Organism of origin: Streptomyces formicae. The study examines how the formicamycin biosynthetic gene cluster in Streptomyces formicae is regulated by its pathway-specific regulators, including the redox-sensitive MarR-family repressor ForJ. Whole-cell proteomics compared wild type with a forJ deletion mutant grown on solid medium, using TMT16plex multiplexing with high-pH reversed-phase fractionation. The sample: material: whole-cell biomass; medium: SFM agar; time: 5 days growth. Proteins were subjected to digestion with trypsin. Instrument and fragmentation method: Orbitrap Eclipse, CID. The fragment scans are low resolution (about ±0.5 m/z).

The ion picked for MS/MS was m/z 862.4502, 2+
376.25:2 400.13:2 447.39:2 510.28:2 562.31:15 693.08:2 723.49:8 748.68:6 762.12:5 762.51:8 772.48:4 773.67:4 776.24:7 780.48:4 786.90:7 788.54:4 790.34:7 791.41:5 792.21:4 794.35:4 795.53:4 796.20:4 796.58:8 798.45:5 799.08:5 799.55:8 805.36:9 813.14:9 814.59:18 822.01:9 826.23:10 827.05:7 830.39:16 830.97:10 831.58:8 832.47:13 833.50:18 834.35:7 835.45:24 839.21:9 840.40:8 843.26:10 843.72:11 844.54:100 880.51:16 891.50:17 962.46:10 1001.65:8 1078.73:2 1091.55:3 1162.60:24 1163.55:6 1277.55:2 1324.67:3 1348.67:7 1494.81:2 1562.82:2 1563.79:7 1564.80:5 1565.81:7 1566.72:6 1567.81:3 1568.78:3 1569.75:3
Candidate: [TMTpro]-AADAEAPAPPEGAPR, very strong
Modified residues: a TMTpro tag on the N-terminus
Monoisotopic mass: 1722.8862 Da
Mass error: -0.2 ppm
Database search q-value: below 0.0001
From protein: Heme ABC transporter, permease protein HmuU (KY5_2271, A0A291Q6E2)
Protein positions: 7-21
Order not fixed by the main ion series: P9-E11, G12-R15
Peaks accounted for: 400.13 (y4); 723.49 (y7); 794.35 (y8); 891.50 (y9); 962.46 (y10); 1091.55 (y11); 1162.60 (y12); 1277.55 (y13); 1348.67 (y14); 376.25 (b1); 447.39 (b2); 562.31 (b3); 762.51 (b5); 833.50 (b6); 1001.65 (b8); 1324.67 (b11); 805.36 (a6); 834.35 (b6 M+1); 1163.55 (y12 M+1)